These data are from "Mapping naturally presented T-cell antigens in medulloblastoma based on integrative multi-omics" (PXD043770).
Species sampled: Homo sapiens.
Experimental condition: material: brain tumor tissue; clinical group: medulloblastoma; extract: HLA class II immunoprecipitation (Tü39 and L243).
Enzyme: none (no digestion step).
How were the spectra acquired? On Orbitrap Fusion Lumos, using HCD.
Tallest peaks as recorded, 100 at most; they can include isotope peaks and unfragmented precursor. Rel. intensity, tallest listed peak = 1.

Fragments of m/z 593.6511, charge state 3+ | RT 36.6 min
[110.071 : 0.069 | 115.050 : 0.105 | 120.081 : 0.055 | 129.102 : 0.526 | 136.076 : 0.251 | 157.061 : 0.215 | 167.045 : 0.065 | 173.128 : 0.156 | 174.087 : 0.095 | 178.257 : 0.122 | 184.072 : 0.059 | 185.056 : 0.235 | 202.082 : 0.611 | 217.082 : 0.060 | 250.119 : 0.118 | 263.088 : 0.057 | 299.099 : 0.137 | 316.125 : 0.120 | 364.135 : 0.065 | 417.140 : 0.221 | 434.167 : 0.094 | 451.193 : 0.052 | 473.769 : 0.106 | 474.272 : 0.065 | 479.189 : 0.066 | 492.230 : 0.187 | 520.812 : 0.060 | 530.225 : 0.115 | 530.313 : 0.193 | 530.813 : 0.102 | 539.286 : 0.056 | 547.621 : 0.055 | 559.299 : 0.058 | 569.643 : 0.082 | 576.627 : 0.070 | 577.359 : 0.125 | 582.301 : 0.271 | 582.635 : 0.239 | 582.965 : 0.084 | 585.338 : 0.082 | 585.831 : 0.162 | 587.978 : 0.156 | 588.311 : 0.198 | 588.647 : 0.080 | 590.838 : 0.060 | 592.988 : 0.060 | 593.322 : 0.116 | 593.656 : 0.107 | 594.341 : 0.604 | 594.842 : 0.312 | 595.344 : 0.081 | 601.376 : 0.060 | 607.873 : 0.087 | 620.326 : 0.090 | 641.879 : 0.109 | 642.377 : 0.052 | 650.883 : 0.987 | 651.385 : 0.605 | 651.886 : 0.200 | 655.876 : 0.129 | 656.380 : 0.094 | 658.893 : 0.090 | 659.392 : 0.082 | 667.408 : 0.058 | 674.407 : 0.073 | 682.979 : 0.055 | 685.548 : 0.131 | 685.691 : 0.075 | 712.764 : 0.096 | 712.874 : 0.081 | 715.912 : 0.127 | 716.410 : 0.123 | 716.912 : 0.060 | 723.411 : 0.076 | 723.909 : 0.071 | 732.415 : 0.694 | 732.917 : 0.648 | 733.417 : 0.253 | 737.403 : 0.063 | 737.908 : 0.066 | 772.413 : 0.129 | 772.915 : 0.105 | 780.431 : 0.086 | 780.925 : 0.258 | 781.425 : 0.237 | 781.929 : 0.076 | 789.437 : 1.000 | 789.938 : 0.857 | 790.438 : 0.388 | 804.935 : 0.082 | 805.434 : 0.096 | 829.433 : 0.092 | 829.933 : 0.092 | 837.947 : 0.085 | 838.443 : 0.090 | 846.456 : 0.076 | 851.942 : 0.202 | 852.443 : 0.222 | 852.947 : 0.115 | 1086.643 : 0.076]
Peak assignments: 136.076 Imm-Y | 174.087 a2 | 184.072 b2-H2O | 185.056 b2-NH3 | 202.082 b2 | 217.082 TD internal | 263.088 y2 | 299.099 b3-NH3 | 316.125 b3 | 364.135 y3 | 451.193 a4 | 473.769 y8++ | 474.272 y8++ iso1 | 479.189 b4 | 492.230 y4 | 530.313 y9++ | 530.813 y9++ iso1 | 585.338 y10-H2O++ | 585.831 y10-NH3++ | 587.978 p-NH3+++ | 588.311 p-NH3+++ iso1 | 588.647 p-NH3+++ iso2 | 593.656 p+++ | 620.326 y5 | 641.879 y11-H2O++ | 642.377 y11-H2O++ iso1 | 650.883 y11++ | 651.385 y11++ iso1 | 651.886 y11++ iso2 | 723.411 y12-H2O++ | 723.909 y12-H2O++ iso1 | 732.415 y12++ | 732.917 y12++ iso1 | 733.417 y12++ iso2 | 772.413 y7-H2O | 780.431 y13-H2O++ | 780.925 y13-NH3++ | 781.425 y13-NH3++ iso1 | 781.929 y13-NH3++ iso2 | 789.437 y13++ | 789.938 y13++ iso1 | 790.438 y13++ iso2 | 837.947 y14-NH3++ | 838.443 y14-NH3++ iso1 | 846.456 y14++
Proposed sequence: SNNYLQIRGIKKTDE
Match probability: 99%
Other possibilities: n/a
Explained intensity: 60% | Cleavages seen: 10 of 14 | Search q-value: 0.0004 | Protein match: Neural cell adhesion molecule 1 (NCAM1, P13591) | Residues: 170-184 | Stretches of unproven order: L5-Q6, R8-I10, D14-E15